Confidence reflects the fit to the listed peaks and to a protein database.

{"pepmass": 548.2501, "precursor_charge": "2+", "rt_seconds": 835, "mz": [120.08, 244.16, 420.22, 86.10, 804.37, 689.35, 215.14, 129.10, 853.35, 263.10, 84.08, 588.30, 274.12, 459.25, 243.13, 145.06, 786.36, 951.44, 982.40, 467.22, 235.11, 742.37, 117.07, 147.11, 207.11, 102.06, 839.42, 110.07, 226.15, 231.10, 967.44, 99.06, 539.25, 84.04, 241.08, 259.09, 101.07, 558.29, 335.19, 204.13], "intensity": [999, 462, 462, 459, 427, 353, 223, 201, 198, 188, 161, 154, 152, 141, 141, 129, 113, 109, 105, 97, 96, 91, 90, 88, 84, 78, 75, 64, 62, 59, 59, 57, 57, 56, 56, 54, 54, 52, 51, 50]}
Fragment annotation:
147.11 y1 +K
335.19 y3 +TS
853.35 y7
982.40 y8 +E
243.13 b2 +IE
129.10 y1-H2O
215.14 a2
84.04 immonium E-H2O
84.08 immonium K-NH3
86.10 immonium L/I
102.06 immonium E
Top hit: IEEEEMTSK
Confidence: good, 95%
PTMs: none
Calculated mass: 1094.4802 Da
Share of listed intensity explained: 27%
Bond coverage: 4 of 8
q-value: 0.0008
Protein: RNA-polymerase II-associated protein 3-like C-terminal domain-containing protein (NEZAVI_LOCUS7397, A0A9P0MP04)
Precursor neutral mass: 1094.486 Da

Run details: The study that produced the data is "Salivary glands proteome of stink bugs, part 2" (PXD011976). Species of origin: Nezara viridula. Experimental condition: material: salivary glands; sex and stage: mature female; extract: soluble protein extract, trypsin digest. The digest was prepared with trypsin. MS used: Q Exactive Plus.